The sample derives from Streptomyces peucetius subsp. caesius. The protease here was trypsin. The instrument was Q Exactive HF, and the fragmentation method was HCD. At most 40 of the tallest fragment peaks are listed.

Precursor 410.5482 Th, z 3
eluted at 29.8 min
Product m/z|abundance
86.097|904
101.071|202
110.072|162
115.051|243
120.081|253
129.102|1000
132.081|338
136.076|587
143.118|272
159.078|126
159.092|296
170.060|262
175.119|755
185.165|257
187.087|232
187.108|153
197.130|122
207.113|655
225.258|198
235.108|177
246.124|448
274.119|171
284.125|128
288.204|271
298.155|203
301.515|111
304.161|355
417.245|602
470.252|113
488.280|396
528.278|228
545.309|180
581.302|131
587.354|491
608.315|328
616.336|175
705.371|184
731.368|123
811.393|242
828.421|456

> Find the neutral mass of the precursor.
Computed: 1228.623 Da. Method: (m/z − 1.00728) × 3.

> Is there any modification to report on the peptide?
No reportable modification.

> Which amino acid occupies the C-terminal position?
Arginine, symbol R.

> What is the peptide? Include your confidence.
SWKPDAQLER, confident, 99%

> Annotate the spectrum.
immonium L/I 86.097, immonium Q 101.071, immonium W 159.092, y1 175.119, a2 246.124, b2 274.119, int. PDA 284.125, y2 304.161, y3 417.245, y8-NH3^2 470.252, y4-NH3 528.278, y4 545.309, y5 616.336, y6 731.368, y7-NH3 811.393, y7 828.421

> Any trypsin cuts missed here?
The peptide contains none.

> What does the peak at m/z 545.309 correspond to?
The m/z 545.309 peak is y4, meaning the last 4 residues (QLER), charge 1+.